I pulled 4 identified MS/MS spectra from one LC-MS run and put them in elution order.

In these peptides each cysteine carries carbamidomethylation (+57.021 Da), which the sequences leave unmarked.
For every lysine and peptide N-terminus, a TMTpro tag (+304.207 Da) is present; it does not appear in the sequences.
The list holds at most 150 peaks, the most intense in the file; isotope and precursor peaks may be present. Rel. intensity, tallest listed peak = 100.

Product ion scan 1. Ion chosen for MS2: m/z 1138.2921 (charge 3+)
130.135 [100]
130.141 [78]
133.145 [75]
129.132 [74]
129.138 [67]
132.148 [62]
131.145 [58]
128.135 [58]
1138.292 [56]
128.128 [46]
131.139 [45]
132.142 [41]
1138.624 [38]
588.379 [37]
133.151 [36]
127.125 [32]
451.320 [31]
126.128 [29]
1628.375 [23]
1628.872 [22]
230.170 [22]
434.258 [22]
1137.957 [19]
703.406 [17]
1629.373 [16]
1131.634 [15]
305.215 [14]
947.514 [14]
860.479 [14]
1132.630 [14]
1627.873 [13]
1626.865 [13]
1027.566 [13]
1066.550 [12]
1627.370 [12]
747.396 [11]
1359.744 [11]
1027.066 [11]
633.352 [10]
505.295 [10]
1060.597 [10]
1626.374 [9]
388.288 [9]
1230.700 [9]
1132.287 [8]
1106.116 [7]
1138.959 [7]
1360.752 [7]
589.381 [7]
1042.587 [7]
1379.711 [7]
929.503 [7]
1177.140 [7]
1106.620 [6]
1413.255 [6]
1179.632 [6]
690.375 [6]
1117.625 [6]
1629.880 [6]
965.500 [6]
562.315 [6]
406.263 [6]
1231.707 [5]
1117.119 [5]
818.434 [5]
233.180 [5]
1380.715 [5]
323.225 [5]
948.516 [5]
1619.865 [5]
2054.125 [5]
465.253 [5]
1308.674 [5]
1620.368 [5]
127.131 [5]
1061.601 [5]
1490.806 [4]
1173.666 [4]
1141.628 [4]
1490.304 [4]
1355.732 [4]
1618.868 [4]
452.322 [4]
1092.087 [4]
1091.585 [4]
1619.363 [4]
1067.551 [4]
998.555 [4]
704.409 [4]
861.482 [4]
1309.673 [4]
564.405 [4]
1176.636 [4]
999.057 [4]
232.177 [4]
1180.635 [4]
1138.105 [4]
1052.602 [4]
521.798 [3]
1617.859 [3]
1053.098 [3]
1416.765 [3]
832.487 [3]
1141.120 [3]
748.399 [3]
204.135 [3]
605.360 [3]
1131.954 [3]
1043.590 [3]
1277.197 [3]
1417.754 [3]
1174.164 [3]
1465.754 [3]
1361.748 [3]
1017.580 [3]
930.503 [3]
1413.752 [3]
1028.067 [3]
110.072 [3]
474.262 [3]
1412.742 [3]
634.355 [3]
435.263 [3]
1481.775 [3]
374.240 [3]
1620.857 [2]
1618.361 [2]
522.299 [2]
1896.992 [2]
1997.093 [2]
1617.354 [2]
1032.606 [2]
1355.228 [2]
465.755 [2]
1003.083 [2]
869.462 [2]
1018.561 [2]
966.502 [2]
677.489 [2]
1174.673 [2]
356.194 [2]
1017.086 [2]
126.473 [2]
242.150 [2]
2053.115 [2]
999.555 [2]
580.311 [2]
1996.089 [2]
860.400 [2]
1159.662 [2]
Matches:
1. EAGAGGLSIAVEGPSKAEITFDDHK selected as M+1: 99%
Explained intensity: 84%
Ions assigned:
m/z 130.135: reporter ion
m/z 130.141: reporter ion
m/z 133.145: reporter ion
m/z 129.132: reporter ion
m/z 129.138: reporter ion
m/z 132.148: reporter ion
m/z 131.145: reporter ion
m/z 128.135: reporter ion
m/z 1138.292: p^3+i
m/z 128.128: reporter ion
m/z 131.139: reporter ion
m/z 132.142: reporter ion
m/z 1138.624: p^3+2i
m/z 588.379: y2
m/z 133.151: reporter ion
m/z 127.125: reporter ion
m/z 451.320: y1
m/z 126.128: reporter ion
m/z 434.258: b1
m/z 1137.957: p^3
m/z 703.406: y3
m/z 1131.634: b10
m/z 305.215: whole tag
m/z 947.514: b8
m/z 860.479: b7
m/z 1132.630: p-NH3^3+i
m/z 1027.566: y13^2+i
m/z 1066.550: y6
m/z 747.396: b6
m/z 1359.744: b12
m/z 1027.066: y13^2
m/z 633.352: b4
m/z 505.295: b2
m/z 1060.597: b9
m/z 1230.700: b11
m/z 1132.287: p-NH3^3
m/z 1138.959: p^3+3i
m/z 1360.752: b12+i
m/z 589.381: y2+i
m/z 1042.587: b9-H2O
m/z 1379.711: y9
m/z 929.503: b8-H2O
m/z 1177.140: y16^2+i
m/z 1413.255: b23^2+i
m/z 1179.632: y7
m/z 690.375: b5
m/z 1117.625: b18^2+i
m/z 965.500: y5
m/z 562.315: b3
m/z 406.263: a1
m/z 1231.707: b11+i
m/z 1117.119: b18^2
m/z 818.434: y4
m/z 1380.715: y9+i
m/z 948.516: b8+i
m/z 2054.125: y13+i
m/z 1308.674: y8
m/z 127.131: reporter ion
m/z 1061.601: b9+i
m/z 1173.666: b19^2
m/z 1141.628: y15^2+i
m/z 1355.732: b22^2+i
m/z 452.322: y1+i
m/z 1092.087: y14^2+i
m/z 1091.585: y14^2
m/z 1067.551: y6+i
m/z 998.555: y12^2
m/z 704.409: y3+i
m/z 861.482: b7+i
m/z 1309.673: y8+i
m/z 1176.636: y16^2
m/z 999.057: y12^2+i
m/z 1180.635: y7+i
m/z 1052.602: b17^2
m/z 1053.098: b17^2+i
m/z 1416.765: b13
m/z 832.487: a7
m/z 1141.120: y15^2
m/z 748.399: b6+i
m/z 605.360: a4
m/z 1131.954: p-H2O^3
m/z 1043.590: b9-H2O+i
m/z 1174.164: b19^2+i
m/z 1361.748: b12+2i
m/z 1017.580: b16^2+i
m/z 930.503: b8-H2O+i
m/z 1413.752: b23^2+2i
m/z 1028.067: y13^2+2i
m/z 110.072: imm. H
m/z 1412.742: b23^2
m/z 634.355: b4+i
m/z 435.263: b1+i
m/z 1997.093: y12+i
m/z 1032.606: a9
m/z 1355.228: b22^2
m/z 966.502: y5+i
m/z 1174.673: b19^2+2i
m/z 1017.086: b16^2
m/z 2053.115: y13
m/z 999.555: y12^2+2i
m/z 1996.089: y12

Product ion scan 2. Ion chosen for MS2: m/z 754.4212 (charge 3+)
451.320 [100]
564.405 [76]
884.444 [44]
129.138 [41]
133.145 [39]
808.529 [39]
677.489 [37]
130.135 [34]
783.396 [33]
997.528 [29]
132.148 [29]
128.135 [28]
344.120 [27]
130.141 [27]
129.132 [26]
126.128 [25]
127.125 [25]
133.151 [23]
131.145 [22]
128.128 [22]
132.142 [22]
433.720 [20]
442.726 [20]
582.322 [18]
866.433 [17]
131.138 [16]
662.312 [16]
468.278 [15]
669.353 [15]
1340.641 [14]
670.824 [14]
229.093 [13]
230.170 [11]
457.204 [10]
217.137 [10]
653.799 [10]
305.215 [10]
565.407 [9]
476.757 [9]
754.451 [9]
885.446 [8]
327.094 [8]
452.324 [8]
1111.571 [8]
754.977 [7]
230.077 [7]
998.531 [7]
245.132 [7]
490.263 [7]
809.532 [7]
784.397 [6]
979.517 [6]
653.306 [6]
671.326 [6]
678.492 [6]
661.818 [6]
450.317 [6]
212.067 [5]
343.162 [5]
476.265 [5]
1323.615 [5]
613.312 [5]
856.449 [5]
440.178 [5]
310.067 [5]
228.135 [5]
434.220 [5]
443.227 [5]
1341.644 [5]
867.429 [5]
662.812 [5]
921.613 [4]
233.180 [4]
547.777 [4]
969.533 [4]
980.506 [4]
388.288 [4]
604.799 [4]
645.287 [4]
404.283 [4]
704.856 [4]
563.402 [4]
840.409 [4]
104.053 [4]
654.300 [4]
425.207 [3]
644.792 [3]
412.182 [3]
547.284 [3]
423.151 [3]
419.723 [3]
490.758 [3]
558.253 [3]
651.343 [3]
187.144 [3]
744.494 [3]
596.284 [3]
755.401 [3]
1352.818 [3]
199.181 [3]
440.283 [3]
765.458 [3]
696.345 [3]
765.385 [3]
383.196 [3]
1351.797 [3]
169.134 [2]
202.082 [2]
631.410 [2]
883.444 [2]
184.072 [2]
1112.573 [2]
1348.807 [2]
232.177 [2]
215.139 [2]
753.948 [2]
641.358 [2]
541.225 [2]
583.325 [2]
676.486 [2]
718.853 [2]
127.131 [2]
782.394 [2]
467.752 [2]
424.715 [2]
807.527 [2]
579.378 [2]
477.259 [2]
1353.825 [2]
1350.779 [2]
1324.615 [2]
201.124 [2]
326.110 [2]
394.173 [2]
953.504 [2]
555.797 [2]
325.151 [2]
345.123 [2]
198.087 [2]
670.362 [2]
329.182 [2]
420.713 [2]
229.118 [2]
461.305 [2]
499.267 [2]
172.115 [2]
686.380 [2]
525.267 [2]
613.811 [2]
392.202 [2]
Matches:
1. YNSNTLNNDIMLIK: 99%
Explained intensity: 76%
Ions assigned:
m/z 451.320: y1
m/z 564.405: y2
m/z 884.444: b5
m/z 129.138: reporter ion
m/z 133.145: reporter ion
m/z 808.529: y4
m/z 677.489: y3
m/z 130.135: reporter ion
m/z 783.396: b4
m/z 997.528: b6
m/z 132.148: reporter ion
m/z 128.135: reporter ion
m/z 344.120: internal NND
m/z 130.141: reporter ion
m/z 129.132: reporter ion
m/z 126.128: reporter ion
m/z 127.125: reporter ion
m/z 133.151: reporter ion
m/z 131.145: reporter ion
m/z 128.128: reporter ion
m/z 132.142: reporter ion
m/z 582.322: b2
m/z 866.433: b5-H2O
m/z 131.138: reporter ion
m/z 468.278: b1
m/z 669.353: b3
m/z 1340.641: b9
m/z 229.093: internal NN
m/z 457.204: internal LNND
m/z 217.137: internal IM-CO
m/z 305.215: whole tag
m/z 565.407: y2+i
m/z 885.446: b5+i
m/z 452.324: y1+i
m/z 1111.571: b7
m/z 230.077: internal ND
m/z 998.531: b6+i
m/z 245.132: internal IM
m/z 809.532: y4+i
m/z 784.397: b4+i
m/z 979.517: b6-H2O
m/z 678.492: y3+i
m/z 343.162: internal NDI
m/z 1323.615: b9-NH3
m/z 856.449: a5
m/z 228.135: internal LN
m/z 443.227: internal NTLN
m/z 1341.644: b9+i
m/z 921.613: y5
m/z 969.533: a6
m/z 980.506: b6-NH3
m/z 104.053: imm. M
m/z 651.343: b3-H2O
m/z 187.144: internal TL-CO
m/z 755.401: a4
m/z 440.283: a1
m/z 765.385: b4-H2O
m/z 202.082: internal NS
m/z 184.072: internal NS-H2O
m/z 1112.573: b7+i
m/z 215.139: internal TL
m/z 641.358: a3
m/z 583.325: b2+i
m/z 127.131: reporter ion
m/z 1324.615: b9-NH3+i
m/z 201.124: internal DI-CO
m/z 345.123: internal NND+i
m/z 670.362: b3+i
m/z 329.182: internal NTL
m/z 229.118: internal DI

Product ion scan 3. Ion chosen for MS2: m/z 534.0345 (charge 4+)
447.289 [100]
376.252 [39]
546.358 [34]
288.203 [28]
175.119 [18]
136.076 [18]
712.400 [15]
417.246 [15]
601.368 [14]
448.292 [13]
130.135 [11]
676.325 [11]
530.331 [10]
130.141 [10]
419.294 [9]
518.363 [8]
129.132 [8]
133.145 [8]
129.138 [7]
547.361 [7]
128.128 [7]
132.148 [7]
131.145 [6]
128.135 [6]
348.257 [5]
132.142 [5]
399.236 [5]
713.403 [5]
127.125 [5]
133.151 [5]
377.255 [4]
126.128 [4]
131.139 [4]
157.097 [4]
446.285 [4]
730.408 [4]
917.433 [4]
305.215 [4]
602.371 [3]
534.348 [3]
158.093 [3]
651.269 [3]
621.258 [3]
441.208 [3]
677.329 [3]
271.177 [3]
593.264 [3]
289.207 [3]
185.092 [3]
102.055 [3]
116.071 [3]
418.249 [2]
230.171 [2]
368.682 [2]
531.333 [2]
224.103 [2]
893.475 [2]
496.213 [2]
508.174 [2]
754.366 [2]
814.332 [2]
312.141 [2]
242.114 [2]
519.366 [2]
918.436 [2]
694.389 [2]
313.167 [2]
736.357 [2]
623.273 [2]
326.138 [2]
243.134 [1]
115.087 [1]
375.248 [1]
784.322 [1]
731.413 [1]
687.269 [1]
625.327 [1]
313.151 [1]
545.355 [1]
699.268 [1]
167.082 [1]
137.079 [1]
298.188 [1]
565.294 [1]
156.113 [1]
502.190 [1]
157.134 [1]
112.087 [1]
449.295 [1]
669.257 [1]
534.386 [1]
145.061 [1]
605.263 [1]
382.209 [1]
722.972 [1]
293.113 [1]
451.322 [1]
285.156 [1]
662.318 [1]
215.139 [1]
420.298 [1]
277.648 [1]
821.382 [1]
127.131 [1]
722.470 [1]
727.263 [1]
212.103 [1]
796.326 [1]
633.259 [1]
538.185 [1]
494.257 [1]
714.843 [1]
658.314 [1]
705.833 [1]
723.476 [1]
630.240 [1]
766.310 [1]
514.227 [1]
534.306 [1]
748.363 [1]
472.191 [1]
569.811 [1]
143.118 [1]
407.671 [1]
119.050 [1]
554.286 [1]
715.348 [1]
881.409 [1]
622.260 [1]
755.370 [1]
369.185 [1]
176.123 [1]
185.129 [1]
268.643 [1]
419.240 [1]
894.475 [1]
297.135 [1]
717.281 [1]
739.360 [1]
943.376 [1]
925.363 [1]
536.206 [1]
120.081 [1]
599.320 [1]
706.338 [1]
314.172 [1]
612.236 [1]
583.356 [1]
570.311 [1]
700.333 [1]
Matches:
1. AAVPSGASTGIYEALELR + an aluminium ion in place of three protons (+23.958 Da) (site open): 90%
Ions assigned:
m/z 447.289: b2
m/z 376.252: b1
m/z 546.358: b3
m/z 288.203: y2
m/z 175.119: y1
m/z 136.076: imm. Y
m/z 448.292: b2+i
m/z 130.135: reporter ion
m/z 130.141: reporter ion
m/z 419.294: a2
m/z 518.363: a3
m/z 129.132: reporter ion
m/z 133.145: reporter ion
m/z 129.138: reporter ion
m/z 547.361: b3+i
m/z 128.128: reporter ion
m/z 132.148: reporter ion
m/z 131.145: reporter ion
m/z 128.135: reporter ion
m/z 348.257: a1
m/z 132.142: reporter ion
m/z 127.125: reporter ion
m/z 133.151: reporter ion
m/z 377.255: b1+i
m/z 126.128: reporter ion
m/z 131.139: reporter ion
m/z 157.097: internal PS-CO
m/z 917.433: y7
m/z 305.215: whole tag
m/z 158.093: y1-NH3
m/z 441.208: y3
m/z 271.177: y2-NH3
m/z 289.207: y2+i
m/z 185.092: internal PS
m/z 102.055: imm. E
m/z 368.682: y6-H2O^2
m/z 224.103: internal PSG-H2O
m/z 754.366: y6
m/z 242.114: internal PSG
m/z 519.366: a3+i
m/z 918.436: y7+i
m/z 313.167: y5^2
m/z 736.357: y6-H2O
m/z 625.327: y5
m/z 313.151: internal PSGA
m/z 167.082: internal PS-H2O
m/z 137.079: imm. Y+i
m/z 157.134: internal AL-CO
m/z 112.087: imm. R-NH3
m/z 449.295: b2+2i
m/z 145.061: internal SG
m/z 293.113: internal YE
m/z 420.298: a2+i
m/z 277.648: y4^2
m/z 127.131: reporter ion
m/z 212.103: y3-H2O^2
m/z 554.286: y4
m/z 755.370: y6+i
m/z 369.185: y6-H2O^2+i
m/z 176.123: y1+i
m/z 185.129: internal AL
m/z 268.643: y4-H2O^2
m/z 314.172: internal EAL

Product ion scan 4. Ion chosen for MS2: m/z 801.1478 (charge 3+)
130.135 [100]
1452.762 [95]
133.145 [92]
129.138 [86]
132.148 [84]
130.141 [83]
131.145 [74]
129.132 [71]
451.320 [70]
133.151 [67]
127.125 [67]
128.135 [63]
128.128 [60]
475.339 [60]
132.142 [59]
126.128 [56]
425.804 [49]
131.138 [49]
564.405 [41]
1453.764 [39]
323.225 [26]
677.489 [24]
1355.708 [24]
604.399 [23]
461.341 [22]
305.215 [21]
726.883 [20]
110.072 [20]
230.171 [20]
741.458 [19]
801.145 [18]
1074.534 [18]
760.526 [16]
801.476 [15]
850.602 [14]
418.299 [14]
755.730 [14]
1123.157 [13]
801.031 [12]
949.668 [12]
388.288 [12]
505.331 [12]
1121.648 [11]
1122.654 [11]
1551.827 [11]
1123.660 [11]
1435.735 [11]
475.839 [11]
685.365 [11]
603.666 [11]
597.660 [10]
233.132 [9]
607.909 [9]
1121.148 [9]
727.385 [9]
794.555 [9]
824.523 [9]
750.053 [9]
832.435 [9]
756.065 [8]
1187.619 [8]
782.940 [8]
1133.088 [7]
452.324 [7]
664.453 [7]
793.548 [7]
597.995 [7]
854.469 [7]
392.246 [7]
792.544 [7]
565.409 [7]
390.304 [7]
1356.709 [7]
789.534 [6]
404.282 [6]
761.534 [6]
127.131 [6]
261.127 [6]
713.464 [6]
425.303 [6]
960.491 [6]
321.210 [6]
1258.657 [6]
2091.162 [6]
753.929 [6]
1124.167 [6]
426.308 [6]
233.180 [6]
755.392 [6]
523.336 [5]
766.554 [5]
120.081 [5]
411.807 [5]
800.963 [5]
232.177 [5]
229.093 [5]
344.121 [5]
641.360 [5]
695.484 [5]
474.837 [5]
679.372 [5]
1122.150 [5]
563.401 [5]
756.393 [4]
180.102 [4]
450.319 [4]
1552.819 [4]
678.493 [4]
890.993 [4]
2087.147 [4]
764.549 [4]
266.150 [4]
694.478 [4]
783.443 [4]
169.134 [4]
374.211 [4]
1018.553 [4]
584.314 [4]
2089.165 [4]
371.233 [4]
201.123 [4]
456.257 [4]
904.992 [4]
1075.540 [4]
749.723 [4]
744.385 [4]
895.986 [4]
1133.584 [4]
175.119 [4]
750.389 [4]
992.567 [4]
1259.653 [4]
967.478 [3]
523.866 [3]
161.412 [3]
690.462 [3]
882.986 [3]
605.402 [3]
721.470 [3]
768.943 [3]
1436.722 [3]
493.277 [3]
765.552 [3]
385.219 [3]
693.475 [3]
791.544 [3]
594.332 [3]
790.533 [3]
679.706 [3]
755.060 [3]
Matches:
1. LKVPPAINQFTQALD[-18.0106]R: 85%
2. something else: 15%
Explained intensity: 67%
Ions assigned:
m/z 130.135: reporter ion
m/z 1452.762: y13
m/z 133.145: reporter ion
m/z 129.138: reporter ion
m/z 132.148: reporter ion
m/z 130.141: reporter ion
m/z 131.145: reporter ion
m/z 129.132: reporter ion
m/z 133.151: reporter ion
m/z 127.125: reporter ion
m/z 128.135: reporter ion
m/z 128.128: reporter ion
m/z 475.339: b3^2
m/z 132.142: reporter ion
m/z 126.128: reporter ion
m/z 425.804: b2^2
m/z 131.138: reporter ion
m/z 1453.764: y13+i
m/z 1355.708: y12
m/z 305.215: whole tag
m/z 726.883: y13^2
m/z 801.145: p^3
m/z 1074.534: y9
m/z 801.476: p^3+i
m/z 850.602: b2
m/z 418.299: b1
m/z 949.668: b3
m/z 1551.827: y14
m/z 1435.735: y13-NH3
m/z 475.839: b3^2+i
m/z 685.365: y6
m/z 607.909: b6^2
m/z 727.385: y13^2+i
m/z 832.435: y7
m/z 1187.619: y10
m/z 664.453: b7^2
m/z 390.304: a1
m/z 1356.709: y12+i
m/z 127.131: reporter ion
m/z 960.491: y8
m/z 1258.657: y11
m/z 426.308: b2^2+i
m/z 120.081: imm. F
m/z 1552.819: y14+i
m/z 266.150: internal PPA
m/z 584.314: y5
m/z 456.257: y4
m/z 1075.540: y9+i
m/z 175.119: y1
m/z 992.567: y15^2
m/z 1259.653: y11+i
m/z 523.866: b4^2
m/z 721.470: b8^2
m/z 493.277: internal PPAIN
m/z 385.219: y3

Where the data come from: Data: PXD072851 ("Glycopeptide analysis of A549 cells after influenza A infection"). Sample details: organism: Homo sapiens; influenza A virus; strain: A549; material: cells; fraction: F13. The sample was digested using trypsin. The peptide ions were fragmented by HCD.